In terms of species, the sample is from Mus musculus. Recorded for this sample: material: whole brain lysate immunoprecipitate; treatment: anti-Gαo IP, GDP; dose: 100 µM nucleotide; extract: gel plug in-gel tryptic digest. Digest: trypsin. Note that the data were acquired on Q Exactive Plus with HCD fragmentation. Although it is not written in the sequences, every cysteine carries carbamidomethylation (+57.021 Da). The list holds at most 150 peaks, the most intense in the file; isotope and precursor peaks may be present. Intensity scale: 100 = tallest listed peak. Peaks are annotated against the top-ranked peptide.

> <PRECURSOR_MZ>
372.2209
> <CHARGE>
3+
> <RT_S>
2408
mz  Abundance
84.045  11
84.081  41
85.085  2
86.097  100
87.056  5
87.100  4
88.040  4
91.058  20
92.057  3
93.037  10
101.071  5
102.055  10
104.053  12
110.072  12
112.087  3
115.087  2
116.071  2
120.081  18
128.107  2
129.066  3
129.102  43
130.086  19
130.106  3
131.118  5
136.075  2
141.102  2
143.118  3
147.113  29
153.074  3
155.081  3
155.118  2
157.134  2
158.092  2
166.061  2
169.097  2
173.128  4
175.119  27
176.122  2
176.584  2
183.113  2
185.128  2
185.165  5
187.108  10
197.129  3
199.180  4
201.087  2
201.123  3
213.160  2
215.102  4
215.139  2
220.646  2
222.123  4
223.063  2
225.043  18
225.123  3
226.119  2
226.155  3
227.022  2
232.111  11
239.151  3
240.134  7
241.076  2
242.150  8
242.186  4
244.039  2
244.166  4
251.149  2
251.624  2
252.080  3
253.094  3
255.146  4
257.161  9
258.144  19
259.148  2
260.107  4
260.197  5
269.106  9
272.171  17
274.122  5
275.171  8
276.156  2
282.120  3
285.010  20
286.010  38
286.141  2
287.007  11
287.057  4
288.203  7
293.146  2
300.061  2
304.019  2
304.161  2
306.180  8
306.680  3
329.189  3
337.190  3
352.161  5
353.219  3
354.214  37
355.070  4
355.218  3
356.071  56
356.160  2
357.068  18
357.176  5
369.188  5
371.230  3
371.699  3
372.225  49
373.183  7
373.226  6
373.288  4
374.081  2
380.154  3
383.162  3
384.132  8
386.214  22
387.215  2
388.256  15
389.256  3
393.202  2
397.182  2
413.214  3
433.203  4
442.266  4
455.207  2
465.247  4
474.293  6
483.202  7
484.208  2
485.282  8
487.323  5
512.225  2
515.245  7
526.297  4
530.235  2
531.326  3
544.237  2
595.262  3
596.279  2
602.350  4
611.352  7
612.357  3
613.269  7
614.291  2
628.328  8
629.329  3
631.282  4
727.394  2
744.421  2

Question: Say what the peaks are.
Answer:
- 147.113: y1
- 275.171: y2
- 388.256: y3
- 487.323: y4
- 244.166: y4^2
- 602.350: y5
- 744.421: y7
- 242.186: b2
- 442.266: b4
- 628.328: b6
- 727.394: b7
- 129.102: y1-H2O
- 130.086: y1-NH3
- 257.161: y2-H2O
- 258.144: y2-NH3
- 353.219: b3-H2O
- 286.141: int. ADV
- 357.176: int. AADV
- 84.045: immonium E-H2O
- 84.081: immonium K-NH3
- 86.097: immonium L/I
- 88.040: immonium D
- 101.071: immonium Q
- 102.055: immonium E
- 85.085: immonium K-NH3 iso1
- 87.100: immonium L/I iso1
- 130.106: y1-H2O iso1
- 259.148: y2-NH3 iso1
- 389.256: y3 iso1
- 629.329: b6 iso1

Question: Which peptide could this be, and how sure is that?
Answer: {"IKEAADVIQK": "99%"}